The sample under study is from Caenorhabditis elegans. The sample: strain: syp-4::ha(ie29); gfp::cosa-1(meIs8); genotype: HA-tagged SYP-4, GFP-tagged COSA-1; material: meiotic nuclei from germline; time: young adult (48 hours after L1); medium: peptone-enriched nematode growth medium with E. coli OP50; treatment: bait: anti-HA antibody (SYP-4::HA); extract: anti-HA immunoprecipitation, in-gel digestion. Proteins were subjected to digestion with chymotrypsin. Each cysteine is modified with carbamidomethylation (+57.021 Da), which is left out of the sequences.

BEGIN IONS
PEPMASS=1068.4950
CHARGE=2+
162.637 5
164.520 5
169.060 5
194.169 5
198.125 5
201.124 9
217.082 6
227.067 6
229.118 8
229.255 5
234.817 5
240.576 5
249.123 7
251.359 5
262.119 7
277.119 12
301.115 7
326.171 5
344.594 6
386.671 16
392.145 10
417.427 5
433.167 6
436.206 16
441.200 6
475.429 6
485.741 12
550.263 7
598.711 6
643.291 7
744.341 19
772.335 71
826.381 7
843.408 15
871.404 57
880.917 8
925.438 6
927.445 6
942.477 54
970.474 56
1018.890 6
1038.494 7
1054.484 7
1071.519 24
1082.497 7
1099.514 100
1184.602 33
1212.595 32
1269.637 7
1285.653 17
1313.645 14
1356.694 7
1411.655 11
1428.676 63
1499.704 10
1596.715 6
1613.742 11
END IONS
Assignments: b(8) (643.291) | b(9) +E (772.335) | b(10) +V (871.404) | b(10)^2 (436.206) | b(11) +V (970.474) | b(11)^2 (485.741) | b(12) +E (1099.514) | b(12)^2 (550.263) | b(13) +L (1212.595) | b(14) +T (1313.645) | b(15) +D (1428.676) | b(16) +A (1499.704) | b(17) +N (1613.742) | b(18)^2 +F (880.917) | y(2)-H2O (229.118) | b(12)-NH3 (1082.497) | b(15)-NH3 (1411.655) | b(17)-NH3 (1596.715) | a(9) (744.341) | a(10) (843.408) | a(11) (942.477) | a(12) (1071.519) | a(13) (1184.602) | a(14) (1285.653) | int(TD) (217.082) | int(FE-CO) (249.123) | int(NF) (262.119) | int(FE) (277.119) | int(GNE) (301.115) | int(FED) (392.145)
Candidate: RGGGGSGNEVVELTDANFEDL [very high, 99%]
Mods: none; Elemental formula: C88H138N26O36; Theoretical neutral mass: 2134.9767 Da; Share of listed intensity explained: 81%; Backbone bonds with an ion: 11 of 20; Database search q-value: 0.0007; Protein match: Protein disulfide-isomerase A6 homolog (pdi-6, Q11067); Location: 157-177; Protein's organism: Caenorhabditis elegans; Measured neutral mass: 2134.975 Da; Cleavage: one end was not made by the enzyme